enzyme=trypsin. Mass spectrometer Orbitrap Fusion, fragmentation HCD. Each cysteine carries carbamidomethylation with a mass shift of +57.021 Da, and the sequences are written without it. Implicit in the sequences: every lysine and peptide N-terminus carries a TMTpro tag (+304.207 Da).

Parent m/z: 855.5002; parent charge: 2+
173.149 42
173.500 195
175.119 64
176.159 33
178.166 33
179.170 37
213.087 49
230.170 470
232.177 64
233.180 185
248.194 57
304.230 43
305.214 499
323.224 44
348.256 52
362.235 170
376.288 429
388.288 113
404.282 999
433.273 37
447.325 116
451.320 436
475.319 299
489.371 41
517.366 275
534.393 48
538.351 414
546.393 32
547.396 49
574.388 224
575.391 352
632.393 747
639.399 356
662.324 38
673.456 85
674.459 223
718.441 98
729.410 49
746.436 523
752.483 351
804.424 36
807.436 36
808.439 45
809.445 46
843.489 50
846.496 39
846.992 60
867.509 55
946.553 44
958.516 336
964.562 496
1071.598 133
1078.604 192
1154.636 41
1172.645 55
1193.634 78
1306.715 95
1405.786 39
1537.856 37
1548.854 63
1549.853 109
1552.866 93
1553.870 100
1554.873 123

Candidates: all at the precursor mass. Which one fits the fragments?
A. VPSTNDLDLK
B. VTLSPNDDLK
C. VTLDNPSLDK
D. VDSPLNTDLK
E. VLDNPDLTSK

Option E. Match counts for b and y ions: 3 for A, 3 for B, 3 for C, 3 for D and 17 for E.

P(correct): 0.99
Labelled peaks:
ion	m/z
int. PD	213.087
whole tag	305.214
a1	376.288
b1	404.282
y1	451.320
a2	489.371
b2	517.366
y2	538.351
b3	632.393
y3	639.399
a4	718.441
b4-17	729.410
b4	746.436
y4	752.483
b5	843.489
precursor-18^2	846.496
precursor-17^2	846.992
y5	867.509
y6-18	946.553
b6	958.516
y6	964.562
b7	1071.598
y7	1078.604
b8-18	1154.636
b8	1172.645
y8	1193.634
y9	1306.715